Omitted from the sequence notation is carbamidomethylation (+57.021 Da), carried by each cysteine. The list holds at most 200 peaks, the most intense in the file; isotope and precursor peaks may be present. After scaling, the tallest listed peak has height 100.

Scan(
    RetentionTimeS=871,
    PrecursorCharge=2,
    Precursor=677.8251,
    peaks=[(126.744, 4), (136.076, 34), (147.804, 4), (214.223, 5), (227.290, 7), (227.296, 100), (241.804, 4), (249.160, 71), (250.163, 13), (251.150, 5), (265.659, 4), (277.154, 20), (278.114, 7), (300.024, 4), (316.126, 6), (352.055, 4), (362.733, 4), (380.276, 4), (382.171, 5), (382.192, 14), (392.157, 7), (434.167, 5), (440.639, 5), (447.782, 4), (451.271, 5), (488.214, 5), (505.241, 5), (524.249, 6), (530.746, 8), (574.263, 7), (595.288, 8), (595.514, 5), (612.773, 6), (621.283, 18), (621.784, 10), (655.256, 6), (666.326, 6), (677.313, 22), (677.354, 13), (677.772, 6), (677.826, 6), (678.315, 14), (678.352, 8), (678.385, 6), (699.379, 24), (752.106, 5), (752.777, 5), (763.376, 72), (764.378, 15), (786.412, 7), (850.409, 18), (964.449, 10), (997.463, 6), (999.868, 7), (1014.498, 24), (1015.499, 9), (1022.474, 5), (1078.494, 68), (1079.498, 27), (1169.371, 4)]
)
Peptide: IYGGNSPAAM[+15.9949]TTR
Assignment confidence: 99%
Mods: oxidation on M10
Chemical formula: C56H91N17O20S
Calculated monoisotopic mass: 1353.6347 Da
Precursor error: +0.7 ppm
Intensity explained: 65%
Backbone bonds with an ion: 8 of 12
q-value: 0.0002
From protein: Amine oxidase [copper-containing] 3 (AOC3, Q16853)
Position in protein: 371-383
Neutral mass: 1353.636 Da
Cleavage: one end was not made by the enzyme
Order not fixed by the main ion series: M10-R13
Marked peaks: 136.076: imm Y; 249.160: a2; 250.163: a2 isotope; 277.154: b2; 278.114: int. YGG; 316.126: int. GGNS; 382.192: y7^2; 392.157: int. YGGN; 488.214: b5-NH3; 505.241: b5; 524.249: y4; 530.746: y11-H2O^2; 574.263: b6-H2O; 595.288: y5; 612.773: y12-NH3^2; 621.283: y12^2; 621.784: y12^2 isotope; 666.326: y6; 677.826: prec^2; 699.379: y7-CH4SO; 763.376: y7; 764.378: y7 isotope; 786.412: y8-CH4SO; 850.409: y8; 964.449: y9; 1014.498: y11-CH4SO; 1015.499: y11-CH4SO isotope; 1078.494: y11; 1079.498: y11 isotope

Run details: The sample was sourced from Homo sapiens. Digest: trypsin. The peptide ions were fragmented by HCD; the mass spectrometer was Orbitrap Exploris 480.